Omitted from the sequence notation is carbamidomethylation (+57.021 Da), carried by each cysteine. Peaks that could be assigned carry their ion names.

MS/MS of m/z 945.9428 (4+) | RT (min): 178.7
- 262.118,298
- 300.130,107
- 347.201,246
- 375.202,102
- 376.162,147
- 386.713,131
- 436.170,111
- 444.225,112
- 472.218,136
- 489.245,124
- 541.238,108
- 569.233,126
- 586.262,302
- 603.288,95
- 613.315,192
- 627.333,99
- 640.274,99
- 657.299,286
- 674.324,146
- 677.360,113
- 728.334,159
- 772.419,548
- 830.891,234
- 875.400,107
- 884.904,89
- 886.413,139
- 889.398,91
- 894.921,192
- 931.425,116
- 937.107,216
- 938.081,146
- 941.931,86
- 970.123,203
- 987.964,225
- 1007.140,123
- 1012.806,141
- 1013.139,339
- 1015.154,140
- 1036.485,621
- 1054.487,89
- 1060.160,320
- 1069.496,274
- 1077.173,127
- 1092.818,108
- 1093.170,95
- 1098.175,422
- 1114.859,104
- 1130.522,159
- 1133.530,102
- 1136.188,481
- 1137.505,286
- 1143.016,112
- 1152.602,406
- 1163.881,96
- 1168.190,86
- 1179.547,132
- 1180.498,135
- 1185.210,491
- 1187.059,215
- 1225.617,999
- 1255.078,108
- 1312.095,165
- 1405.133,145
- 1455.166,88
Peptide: unidentified
Observed mass: 3779.742 Da

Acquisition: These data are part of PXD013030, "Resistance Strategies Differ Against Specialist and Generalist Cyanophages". Sample conditions: organism: Synechococcus; treatment: cyanophage infection. Digestion of the proteins employed trypsin. Instrument: Q Exactive, HCD.